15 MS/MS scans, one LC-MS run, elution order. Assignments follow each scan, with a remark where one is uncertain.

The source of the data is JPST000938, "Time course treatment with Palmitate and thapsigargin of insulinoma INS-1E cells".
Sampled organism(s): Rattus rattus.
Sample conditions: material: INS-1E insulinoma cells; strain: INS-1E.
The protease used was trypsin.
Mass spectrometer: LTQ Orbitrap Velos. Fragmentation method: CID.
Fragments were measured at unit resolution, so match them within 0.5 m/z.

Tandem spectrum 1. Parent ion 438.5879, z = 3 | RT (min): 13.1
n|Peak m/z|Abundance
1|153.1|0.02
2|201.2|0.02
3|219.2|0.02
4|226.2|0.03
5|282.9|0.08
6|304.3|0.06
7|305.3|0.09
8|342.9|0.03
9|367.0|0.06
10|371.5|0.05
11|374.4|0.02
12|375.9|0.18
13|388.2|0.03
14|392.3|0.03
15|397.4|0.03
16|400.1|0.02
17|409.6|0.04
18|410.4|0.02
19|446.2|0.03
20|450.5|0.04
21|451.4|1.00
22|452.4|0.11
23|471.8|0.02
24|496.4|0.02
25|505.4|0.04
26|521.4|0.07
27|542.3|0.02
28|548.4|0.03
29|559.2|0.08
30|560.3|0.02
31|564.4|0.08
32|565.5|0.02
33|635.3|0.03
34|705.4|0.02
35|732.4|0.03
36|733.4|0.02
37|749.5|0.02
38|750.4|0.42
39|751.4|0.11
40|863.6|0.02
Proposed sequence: unknown
Neutral mass: 1312.742 Da

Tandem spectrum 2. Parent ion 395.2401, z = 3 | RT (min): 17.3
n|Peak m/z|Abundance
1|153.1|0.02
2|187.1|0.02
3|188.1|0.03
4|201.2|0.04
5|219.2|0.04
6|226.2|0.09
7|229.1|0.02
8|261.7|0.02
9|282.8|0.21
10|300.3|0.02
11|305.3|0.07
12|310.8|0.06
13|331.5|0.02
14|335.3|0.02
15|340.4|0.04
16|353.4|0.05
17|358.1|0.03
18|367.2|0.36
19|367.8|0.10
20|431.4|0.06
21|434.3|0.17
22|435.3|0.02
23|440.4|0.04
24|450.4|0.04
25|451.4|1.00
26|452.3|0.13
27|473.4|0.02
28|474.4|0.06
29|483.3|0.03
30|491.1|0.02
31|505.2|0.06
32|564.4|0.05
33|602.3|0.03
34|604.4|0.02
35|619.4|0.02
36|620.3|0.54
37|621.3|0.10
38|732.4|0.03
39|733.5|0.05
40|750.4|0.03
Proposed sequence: (itraq8)-FLPSFLR
Match confidence: uncertain, 45%
Neutral mass: 1182.698 Da
Assigned peaks: 261.7 [y_4++] | 619.4 [y_5] | 732.4 [y_6] | 367.2 [y_6++]

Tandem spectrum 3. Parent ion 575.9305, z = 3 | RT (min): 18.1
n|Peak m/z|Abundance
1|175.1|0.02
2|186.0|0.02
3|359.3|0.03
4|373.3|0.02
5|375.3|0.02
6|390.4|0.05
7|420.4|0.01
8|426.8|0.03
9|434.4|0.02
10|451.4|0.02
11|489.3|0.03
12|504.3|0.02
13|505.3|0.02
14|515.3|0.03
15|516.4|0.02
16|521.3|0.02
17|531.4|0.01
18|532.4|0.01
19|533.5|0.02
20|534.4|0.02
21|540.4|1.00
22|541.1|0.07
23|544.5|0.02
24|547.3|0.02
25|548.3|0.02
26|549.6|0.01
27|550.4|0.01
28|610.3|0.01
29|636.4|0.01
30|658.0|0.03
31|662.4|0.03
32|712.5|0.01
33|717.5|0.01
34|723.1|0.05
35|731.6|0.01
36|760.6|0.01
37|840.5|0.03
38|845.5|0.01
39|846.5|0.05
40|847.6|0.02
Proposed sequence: none found
Neutral mass: 1724.770 Da

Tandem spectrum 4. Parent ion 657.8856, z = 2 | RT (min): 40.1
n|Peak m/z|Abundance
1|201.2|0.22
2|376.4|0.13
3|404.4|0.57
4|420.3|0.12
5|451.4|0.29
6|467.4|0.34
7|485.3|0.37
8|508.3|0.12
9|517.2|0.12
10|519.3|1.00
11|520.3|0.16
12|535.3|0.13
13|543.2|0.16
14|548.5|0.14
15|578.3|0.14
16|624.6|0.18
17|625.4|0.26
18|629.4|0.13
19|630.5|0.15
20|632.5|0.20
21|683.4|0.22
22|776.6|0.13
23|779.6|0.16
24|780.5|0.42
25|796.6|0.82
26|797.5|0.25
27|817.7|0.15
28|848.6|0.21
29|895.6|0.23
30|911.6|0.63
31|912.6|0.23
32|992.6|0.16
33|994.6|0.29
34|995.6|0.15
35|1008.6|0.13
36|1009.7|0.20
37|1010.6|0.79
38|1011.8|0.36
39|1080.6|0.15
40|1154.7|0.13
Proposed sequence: no peptide assigned
Neutral mass: 1313.757 Da

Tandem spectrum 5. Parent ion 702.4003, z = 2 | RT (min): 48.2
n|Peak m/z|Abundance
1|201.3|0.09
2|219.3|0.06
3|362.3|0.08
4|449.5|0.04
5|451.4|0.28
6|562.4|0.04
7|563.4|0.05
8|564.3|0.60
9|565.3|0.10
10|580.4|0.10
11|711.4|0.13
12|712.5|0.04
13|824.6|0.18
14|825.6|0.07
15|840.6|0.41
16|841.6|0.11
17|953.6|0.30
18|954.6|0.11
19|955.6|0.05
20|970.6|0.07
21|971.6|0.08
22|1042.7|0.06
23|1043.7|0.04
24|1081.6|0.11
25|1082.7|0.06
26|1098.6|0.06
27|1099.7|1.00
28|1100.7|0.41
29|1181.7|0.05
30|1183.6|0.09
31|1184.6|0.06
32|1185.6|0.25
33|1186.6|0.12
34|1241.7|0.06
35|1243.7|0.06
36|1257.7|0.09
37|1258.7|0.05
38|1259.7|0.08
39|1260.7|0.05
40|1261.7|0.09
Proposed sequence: (itraq8)-GSDFLEK(itraq8)
Match confidence: probable, 95%
Intensity explained: 48%
Neutral mass: 1402.786 Da
Order taken from the database: none
Assigned peaks: 451.4 [y_1] | 580.4 [y_2] | 840.6 [y_4] | 1042.7 [y_6] | 362.3 [b_1] | 449.5 [b_2] | 564.3 [b_3] | 711.4 [b_4] | 824.6 [b_5] | 953.6 [b_6] | 562.4 [y_2-H2O] | 563.4 [y_2-NH3] | 565.3 [b_3 isotope] | 712.5 [b_4 isotope] | 825.6 [b_5 isotope] | 841.6 [y_4 isotope] | 954.6 [b_6 isotope] | 1043.7 [y_6 isotope]

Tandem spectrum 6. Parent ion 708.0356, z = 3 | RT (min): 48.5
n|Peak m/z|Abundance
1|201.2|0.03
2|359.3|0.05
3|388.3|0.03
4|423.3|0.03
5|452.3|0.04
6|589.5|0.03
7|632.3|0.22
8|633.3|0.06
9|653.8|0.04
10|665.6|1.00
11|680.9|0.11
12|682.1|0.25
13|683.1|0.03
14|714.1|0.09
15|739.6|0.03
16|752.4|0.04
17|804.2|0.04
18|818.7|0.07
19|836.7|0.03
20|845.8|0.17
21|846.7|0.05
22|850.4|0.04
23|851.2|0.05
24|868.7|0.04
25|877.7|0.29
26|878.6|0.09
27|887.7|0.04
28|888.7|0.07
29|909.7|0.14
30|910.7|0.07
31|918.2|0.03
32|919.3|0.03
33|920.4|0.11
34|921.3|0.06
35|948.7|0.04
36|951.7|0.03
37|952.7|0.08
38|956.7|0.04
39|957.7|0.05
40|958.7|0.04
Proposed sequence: no peptide assigned
Neutral mass: 2121.085 Da

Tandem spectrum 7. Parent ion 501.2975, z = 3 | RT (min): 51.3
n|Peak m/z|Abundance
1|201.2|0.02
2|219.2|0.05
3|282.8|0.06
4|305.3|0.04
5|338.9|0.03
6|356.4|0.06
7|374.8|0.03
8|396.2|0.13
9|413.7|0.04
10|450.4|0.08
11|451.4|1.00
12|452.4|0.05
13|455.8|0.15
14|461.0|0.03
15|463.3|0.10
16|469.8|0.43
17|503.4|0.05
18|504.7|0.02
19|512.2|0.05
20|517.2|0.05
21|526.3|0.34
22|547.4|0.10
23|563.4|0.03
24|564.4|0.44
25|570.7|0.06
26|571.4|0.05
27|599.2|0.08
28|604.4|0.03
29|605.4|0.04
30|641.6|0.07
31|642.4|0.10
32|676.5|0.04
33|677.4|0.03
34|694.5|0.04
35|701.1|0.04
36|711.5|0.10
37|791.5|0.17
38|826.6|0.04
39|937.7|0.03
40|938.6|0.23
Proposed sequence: (itraq8)-EEIDFLK(itraq8)
Match confidence: favoured, 80%
Neutral mass: 1500.871 Da
Assigned peaks: 451.4 [y_1] | 564.4 [y_2] | 711.5 [y_3] | 356.4 [y_3++] | 826.6 [y_4] | 413.7 [y_4++] | 563.4 [b_2] | 676.5 [b_3] | 791.5 [b_4] | 396.2 [b_4++] | 938.6 [b_5] | 469.8 [b_5++] | 526.3 [b_6++] | 547.4 [y_2-NH3] | 694.5 [y_3-NH3] | 452.4 [y_1 isotope]

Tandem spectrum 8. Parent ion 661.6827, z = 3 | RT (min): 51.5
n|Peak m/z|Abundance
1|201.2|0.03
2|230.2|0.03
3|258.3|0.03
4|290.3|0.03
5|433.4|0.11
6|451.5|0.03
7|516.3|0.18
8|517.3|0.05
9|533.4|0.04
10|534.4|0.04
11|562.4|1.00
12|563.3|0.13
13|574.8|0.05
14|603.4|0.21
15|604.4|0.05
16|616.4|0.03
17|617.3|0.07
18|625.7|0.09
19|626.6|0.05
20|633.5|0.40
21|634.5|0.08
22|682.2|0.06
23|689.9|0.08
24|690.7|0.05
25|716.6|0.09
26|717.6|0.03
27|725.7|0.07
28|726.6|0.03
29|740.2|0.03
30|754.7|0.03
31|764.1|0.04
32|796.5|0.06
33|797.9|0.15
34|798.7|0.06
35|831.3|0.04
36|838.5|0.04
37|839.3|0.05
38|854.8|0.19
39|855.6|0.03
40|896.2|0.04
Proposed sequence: not identified
Neutral mass: 1982.026 Da

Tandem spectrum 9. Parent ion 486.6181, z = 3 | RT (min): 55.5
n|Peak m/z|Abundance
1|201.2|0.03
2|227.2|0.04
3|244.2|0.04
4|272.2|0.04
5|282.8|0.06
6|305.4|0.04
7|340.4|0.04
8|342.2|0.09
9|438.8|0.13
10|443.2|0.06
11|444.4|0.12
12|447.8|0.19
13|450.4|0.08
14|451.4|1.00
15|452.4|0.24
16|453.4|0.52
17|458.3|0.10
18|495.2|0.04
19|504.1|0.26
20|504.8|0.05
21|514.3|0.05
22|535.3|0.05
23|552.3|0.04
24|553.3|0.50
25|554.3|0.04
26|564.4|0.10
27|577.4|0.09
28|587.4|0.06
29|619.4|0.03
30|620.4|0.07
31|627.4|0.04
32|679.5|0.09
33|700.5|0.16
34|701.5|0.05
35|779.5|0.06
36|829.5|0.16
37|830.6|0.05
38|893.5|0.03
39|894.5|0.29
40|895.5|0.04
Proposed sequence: (itraq8)-FTPEDLK(itraq8)
Match confidence: secure, 99%
Intensity explained: 67%
Neutral mass: 1456.832 Da
Order taken from the database: P3-E4
Assigned peaks: 451.4 [y_1] | 564.4 [y_2] | 282.8 [y_2++] | 679.5 [y_3] | 340.4 [y_3++] | 453.4 [y_5++] | 504.1 [y_6++] | 553.3 [b_2] | 779.5 [b_4] | 894.5 [b_5] | 447.8 [b_5++] | 444.4 [y_5-H2O++] | 535.3 [b_2-H2O] | 438.8 [b_5-H2O++] | 554.3 [b_2 isotope] | 895.5 [b_5 isotope]

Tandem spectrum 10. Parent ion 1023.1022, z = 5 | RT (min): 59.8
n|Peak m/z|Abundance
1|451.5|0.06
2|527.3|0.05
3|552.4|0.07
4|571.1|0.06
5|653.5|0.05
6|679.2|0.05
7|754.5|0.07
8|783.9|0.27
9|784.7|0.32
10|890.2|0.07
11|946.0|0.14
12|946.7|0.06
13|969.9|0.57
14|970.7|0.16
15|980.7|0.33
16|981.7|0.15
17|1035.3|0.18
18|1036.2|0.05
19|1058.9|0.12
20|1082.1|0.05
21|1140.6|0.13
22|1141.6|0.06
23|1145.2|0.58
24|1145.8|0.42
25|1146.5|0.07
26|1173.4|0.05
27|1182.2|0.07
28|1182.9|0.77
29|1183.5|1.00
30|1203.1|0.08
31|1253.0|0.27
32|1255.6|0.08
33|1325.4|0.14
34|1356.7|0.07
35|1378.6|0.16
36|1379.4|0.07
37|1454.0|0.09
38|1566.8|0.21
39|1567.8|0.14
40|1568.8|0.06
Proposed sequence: (itraq8)-FK(itraq8)EGTC(cam)QLGDQC(cam)C(cam)YSHSPAAPVASGDIPITDC(cam)PETTTK(itraq8)
Match confidence: probable, 90%
Intensity explained: 60%
Neutral mass: 5110.475 Da
Order taken from the database: F1-Y14, S15-A19, P21-A23, S24-D26, P28-I29, P33-E34
Assigned peaks: 451.5 [y_1] | 552.4 [y_2] | 653.5 [y_3] | 754.5 [y_4] | 980.7 [y_6] | 1140.6 [y_7] | 571.1 [y_7++] | 1255.6 [y_8] | 1356.7 [y_9] | 1566.8 [y_11] | 783.9 [y_11++] | 1378.6 [y_24++] | 946.0 [b_19+++] | 1454.0 [b_20++] | 1058.9 [b_23+++] | 1145.2 [b_26+++] | 1182.9 [b_27+++] | 1253.0 [b_29+++] | 969.9 [b_20+++ or y_15++] | 981.7 [y_6 isotope] | 1141.6 [y_7 isotope] | 1567.8 [y_11 isotope]

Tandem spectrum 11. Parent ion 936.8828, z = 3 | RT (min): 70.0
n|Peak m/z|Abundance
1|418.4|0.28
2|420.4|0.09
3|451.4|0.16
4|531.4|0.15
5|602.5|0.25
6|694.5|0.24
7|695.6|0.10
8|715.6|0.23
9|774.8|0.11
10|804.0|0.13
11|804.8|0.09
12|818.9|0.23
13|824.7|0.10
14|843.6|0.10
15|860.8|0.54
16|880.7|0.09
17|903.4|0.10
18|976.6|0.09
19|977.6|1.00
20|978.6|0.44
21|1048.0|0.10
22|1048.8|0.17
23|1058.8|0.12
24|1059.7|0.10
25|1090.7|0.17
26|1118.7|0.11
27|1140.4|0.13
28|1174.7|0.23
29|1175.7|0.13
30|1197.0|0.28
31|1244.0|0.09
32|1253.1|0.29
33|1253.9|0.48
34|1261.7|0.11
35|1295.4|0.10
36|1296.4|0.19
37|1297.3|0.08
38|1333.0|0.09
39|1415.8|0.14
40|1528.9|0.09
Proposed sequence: (itraq8)-LSQLLQTSGRGASAHLVALIALER
Match confidence: uncertain, 40%
Neutral mass: 2807.627 Da
Assigned peaks: 860.8 [y_17++] | 418.4 [b_1] | 1048.0 [b_18++] | 774.8 [b_20+++] | 1197.0 [b_21++] | 1253.1 [b_22++]

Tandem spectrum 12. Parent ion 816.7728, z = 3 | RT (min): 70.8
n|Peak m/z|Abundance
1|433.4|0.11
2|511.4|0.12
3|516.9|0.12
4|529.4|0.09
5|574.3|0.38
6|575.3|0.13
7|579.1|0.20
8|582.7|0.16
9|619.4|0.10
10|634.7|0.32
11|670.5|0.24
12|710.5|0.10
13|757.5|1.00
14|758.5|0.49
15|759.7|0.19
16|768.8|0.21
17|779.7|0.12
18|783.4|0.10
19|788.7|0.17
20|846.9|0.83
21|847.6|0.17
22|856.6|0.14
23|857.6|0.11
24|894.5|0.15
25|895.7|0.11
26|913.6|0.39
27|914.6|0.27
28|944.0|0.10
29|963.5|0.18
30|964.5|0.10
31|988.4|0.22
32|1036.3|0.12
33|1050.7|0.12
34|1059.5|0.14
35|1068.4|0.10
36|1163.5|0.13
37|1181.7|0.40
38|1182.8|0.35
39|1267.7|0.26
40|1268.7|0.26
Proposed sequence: (itraq8)-QSVFGASSLPTGVGVPEQLDR
Match confidence: probable, 90%
Intensity explained: 58%
Neutral mass: 2447.297 Da
Order taken from the database: S2-V3, F4-A6, S7-L9, P10-V13, P16-R21
Assigned peaks: 757.5 [y_6] | 856.6 [y_7] | 913.6 [y_8] | 1267.7 [y_12] | 634.7 [y_12++] | 433.4 [b_1] | 619.4 [b_3] | 894.5 [b_6] | 1181.7 [b_9] | 846.9 [b_15++] | 963.5 [b_7-H2O] | 1050.7 [b_8-H2O] | 758.5 [y_6 isotope] | 895.7 [b_6 isotope] | 914.6 [y_8 isotope] | 1182.8 [b_9 isotope]

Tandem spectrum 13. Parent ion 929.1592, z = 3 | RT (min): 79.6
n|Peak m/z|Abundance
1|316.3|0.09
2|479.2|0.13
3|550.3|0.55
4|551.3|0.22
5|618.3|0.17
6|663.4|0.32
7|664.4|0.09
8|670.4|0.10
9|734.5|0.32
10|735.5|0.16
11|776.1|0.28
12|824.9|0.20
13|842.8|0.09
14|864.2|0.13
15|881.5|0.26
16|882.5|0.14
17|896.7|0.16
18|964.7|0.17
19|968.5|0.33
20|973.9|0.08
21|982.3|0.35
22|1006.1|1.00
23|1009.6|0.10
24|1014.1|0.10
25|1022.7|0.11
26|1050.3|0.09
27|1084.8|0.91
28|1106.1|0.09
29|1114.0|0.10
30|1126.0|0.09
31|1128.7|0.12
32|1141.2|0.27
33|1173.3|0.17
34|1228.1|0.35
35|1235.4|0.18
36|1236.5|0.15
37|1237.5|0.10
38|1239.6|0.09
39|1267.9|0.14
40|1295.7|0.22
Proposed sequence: none found
Neutral mass: 2784.456 Da

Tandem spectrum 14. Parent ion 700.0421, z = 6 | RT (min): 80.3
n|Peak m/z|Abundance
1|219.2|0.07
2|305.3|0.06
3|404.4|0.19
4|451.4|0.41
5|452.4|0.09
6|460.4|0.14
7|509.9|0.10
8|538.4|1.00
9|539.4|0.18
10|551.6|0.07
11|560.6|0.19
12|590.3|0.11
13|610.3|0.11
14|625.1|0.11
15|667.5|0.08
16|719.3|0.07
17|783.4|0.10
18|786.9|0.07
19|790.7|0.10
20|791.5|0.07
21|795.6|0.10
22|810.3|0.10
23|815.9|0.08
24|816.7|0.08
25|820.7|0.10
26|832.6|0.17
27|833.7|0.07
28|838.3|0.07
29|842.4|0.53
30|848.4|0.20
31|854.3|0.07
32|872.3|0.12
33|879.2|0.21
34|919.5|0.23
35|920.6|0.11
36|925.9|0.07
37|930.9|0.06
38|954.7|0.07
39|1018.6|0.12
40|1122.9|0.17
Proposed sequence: unknown
Neutral mass: 4194.209 Da

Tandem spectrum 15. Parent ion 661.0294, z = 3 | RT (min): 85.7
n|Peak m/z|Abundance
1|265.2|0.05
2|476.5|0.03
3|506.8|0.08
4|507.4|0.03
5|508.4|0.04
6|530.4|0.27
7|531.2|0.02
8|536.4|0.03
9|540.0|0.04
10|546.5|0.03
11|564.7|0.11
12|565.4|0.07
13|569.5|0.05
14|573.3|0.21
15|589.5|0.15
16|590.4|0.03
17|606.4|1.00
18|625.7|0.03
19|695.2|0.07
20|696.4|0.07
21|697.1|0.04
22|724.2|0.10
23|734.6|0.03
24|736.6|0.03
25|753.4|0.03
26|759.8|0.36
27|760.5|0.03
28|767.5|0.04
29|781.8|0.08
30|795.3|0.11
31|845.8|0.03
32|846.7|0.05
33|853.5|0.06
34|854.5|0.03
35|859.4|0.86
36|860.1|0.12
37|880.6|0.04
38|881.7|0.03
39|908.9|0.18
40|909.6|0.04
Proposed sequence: none found
Neutral mass: 1980.066 Da